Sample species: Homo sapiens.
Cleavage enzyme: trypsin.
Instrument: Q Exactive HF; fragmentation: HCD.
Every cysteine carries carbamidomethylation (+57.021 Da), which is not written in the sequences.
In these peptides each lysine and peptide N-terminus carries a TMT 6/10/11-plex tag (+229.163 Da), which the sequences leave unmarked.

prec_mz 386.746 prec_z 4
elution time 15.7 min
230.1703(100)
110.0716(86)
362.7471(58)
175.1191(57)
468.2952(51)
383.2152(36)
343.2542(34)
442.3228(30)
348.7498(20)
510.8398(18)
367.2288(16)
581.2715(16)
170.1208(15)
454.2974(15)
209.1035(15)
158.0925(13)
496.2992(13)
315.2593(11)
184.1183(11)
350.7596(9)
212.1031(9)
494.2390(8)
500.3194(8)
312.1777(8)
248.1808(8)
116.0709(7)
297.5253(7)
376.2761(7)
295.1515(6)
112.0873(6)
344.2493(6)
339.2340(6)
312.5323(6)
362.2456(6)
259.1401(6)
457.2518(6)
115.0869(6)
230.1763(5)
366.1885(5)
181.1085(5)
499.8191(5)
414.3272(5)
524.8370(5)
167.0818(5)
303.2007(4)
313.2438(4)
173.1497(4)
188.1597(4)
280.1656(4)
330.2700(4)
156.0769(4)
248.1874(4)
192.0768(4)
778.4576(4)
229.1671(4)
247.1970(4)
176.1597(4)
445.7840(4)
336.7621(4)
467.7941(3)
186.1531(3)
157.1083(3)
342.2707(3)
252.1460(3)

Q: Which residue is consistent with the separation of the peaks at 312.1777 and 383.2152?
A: Measured gap 71.0375 versus residue mass 71.0371: a match to alanine (A).

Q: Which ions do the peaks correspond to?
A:
mz,ion
110.0716,imm. H
112.0873,imm. R-17
157.1083,y1-18
158.0925,y1-17
175.1191,y1
181.1085,AH-28 internal
184.1183,b1^2
209.1035,AH internal
212.1031,PN internal
230.1703,cleaved tag
295.1515,y2-17
312.1777,y2
312.5323,b4^3
339.2340,a1
362.7471,b2^2
366.1885,y3-17
367.2288,b1
383.2152,y3
468.2952,b4^2
496.2992,y4
524.8370,b5^2

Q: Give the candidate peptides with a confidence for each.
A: HKPNLIAHR 99%

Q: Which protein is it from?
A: DNA-binding protein REPIN1 (REPIN1, Q9BWE0), residues 247 to 255.

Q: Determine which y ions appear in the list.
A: y1, y2, y3 and y4.

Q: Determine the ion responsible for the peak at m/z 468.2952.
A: The ion b4^2 gives the peak at m/z 468.2952; it corresponds to the first 4 residues (HKPN), charge 2+.